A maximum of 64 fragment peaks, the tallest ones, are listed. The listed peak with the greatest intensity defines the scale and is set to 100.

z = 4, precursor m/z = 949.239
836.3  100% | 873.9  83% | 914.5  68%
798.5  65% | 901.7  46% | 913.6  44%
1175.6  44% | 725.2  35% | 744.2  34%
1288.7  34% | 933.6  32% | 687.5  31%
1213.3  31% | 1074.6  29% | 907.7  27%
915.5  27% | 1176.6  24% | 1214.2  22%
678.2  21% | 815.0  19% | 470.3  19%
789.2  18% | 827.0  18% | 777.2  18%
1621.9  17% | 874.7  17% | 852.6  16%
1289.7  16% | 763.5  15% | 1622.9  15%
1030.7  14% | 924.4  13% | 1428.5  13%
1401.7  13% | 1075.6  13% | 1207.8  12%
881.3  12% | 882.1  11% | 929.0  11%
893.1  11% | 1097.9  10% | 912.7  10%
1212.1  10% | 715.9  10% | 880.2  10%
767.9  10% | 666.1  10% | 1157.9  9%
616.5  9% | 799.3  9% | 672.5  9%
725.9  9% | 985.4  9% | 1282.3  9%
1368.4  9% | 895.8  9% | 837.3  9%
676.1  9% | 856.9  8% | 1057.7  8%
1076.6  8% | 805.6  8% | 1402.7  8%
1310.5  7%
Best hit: [TMTpro]-SK[TMTpro]DYEFM[Oxidation]WNPHLGYILTC[Carbamidomethyl]PSNLGTGLR [99%]
Mods: a TMTpro tag on the N-terminus, a TMTpro tag on K2, oxidation on M7 and carbamidomethylation on C18; Chemical formula: C159[13C]14H263N39[15N]4O48S2; Calculated monoisotopic mass: 3792.9253 Da; Intensity explained: 57%; From protein: Creatine kinase B-type (CKB, P12277); Residues: 266-292; Organism: Homo sapiens; Neutral mass: 3792.927 Da
Identified fragments: b15 3+ (836.3), b16 3+ (873.9), y9 (914.5), b14 3+ (798.5), b9 2+ (913.6), y11 (1175.6), b13 3+ (744.2), y12 (1288.7), y10 (1074.6), b17 3+ (907.7), y9 isotope (915.5), y11 isotope (1176.6), b3 2+ (470.3), y15 (1621.9), y12 isotope (1289.7), b7 2+ (763.5), y15 isotope (1622.9), b11 2+ (1030.7), y24 2+ (1428.5), y13 (1401.7), y10 isotope (1075.6), y6 or b5 2+ (616.5), y22 2+ (1282.3), b8 2+ (856.9), y13 isotope (1402.7), b16 2+ (1310.5)

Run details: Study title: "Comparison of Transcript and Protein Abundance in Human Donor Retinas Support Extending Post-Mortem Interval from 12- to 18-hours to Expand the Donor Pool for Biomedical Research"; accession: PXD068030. Organism(s): Homo sapiens. Protease used: trypsin. Precursors were fragmented using CID; instrument: Orbitrap Eclipse. Fragments were measured at unit resolution, so match them within 0.5 m/z.